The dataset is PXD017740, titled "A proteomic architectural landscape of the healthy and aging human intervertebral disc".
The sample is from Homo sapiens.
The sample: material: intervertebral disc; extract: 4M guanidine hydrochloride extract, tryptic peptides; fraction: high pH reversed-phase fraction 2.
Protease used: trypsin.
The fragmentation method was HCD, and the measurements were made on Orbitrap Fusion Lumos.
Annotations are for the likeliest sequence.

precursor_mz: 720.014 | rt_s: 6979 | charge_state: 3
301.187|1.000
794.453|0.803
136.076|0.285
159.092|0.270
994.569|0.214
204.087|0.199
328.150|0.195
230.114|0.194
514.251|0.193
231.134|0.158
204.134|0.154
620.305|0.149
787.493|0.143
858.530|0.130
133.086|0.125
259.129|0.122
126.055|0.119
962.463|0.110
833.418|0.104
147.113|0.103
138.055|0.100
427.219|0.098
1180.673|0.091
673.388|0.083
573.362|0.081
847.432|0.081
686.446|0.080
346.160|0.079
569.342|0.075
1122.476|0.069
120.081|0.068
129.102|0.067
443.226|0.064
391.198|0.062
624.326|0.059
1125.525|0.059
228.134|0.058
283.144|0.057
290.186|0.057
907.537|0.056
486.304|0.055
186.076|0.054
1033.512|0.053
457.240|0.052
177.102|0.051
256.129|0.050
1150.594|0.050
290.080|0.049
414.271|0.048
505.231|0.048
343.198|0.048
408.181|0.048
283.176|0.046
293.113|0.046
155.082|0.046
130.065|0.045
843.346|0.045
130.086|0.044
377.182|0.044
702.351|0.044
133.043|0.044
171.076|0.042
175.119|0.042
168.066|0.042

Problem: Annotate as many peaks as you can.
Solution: 301.187 = y3 | 136.076 = immonium Y | 159.092 = immonium W | 230.114 = b2 | 204.134 = y2 | 620.305 = b5 | 962.463 = y9 | 833.418 = y8 | 147.113 = y1 | 673.388 = y7 | 847.432 = b7 | 129.102 = y1-H2O | 391.198 = int INY | 1125.525 = y10 | 1033.512 = b8 | 457.240 = b4 | 414.271 = y4 | 343.198 = b3 | 283.176 = y3-H2O | 130.086 = y1-NH3 | 377.182 = int NYV | 702.351 = b6-NH3 | 133.043 = immonium C(cam)

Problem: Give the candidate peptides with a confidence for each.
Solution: TQINYVQWYEC(+57.02)GTTIPGK (confident)

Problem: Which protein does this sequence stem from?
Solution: Target of Nesh-SH3 (ABI3BP, Q7Z7G0), residues 1050 to 1067.

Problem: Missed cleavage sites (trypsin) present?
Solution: Count: 0.

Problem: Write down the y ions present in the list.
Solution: y1, y2, y3, y4, y7, y8, y9 and y10.